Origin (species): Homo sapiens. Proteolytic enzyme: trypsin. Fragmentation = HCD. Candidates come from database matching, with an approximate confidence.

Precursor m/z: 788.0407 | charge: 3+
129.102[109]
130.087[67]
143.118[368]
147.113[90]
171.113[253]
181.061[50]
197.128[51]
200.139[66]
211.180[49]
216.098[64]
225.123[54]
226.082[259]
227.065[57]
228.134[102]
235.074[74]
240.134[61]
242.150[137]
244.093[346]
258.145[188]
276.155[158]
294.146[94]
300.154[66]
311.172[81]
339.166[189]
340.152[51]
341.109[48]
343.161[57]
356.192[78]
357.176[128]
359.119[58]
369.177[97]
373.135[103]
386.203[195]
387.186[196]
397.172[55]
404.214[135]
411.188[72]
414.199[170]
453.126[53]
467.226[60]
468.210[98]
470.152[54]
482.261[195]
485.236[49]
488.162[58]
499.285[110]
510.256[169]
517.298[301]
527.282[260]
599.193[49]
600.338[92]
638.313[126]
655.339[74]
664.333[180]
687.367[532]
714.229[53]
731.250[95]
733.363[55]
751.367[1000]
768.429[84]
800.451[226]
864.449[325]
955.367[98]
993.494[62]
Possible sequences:
* AVENIQINEEDNEISM(ox)LQEK, very high
Modified residues: oxidation on M16
Chemical formula: C97H160N26O40S
Matched intensity: 83%
Backbone bonds with an ion: 14 of 19
Protein: Kit ligand (KITLG, P21583)
Location: 247-266
Observed mass: 2361.100 Da
Explained peaks: y(1) at 147.113, y(2) at 276.155, y(3) at 404.214, y(4) at 517.298, y(5) at 664.333, y(6) at 751.367, y(7) at 864.449, y(8) at 993.494, b(2) at 171.113, b(3) at 300.154, b(4) at 414.199, b(5) at 527.282, b(6) at 655.339, b(7) at 768.429, y(1)-H2O at 129.102, y(1)-NH3 at 130.087, y(2)-H2O at 258.145, y(3)-H2O at 386.203, y(3)-NH3 at 387.186, y(4)-H2O at 499.285, y(5)-CH4SO at 600.338, y(6)-CH4SO at 687.367, y(7)-CH4SO at 800.451, b(4)-NH3 at 397.172, b(5)-NH3 at 510.256, b(6)-NH3 at 638.313, a(2) at 143.118, int. NI-CO at 200.139, int. EN-CO at 216.098, int. EN-H2O at 226.082, int. NI at 228.134, int. SM(ox) at 235.074, int. IQ at 242.150, int. EN at 244.093, int. ENI-H2O at 339.166, int. EDN-H2O at 341.109, int. VEN at 343.161, int. NIQ at 356.192, int. ENI at 357.176, int. EDN at 359.119, int. NEE at 373.135, int. ENIQ at 485.236, int. NEED at 488.162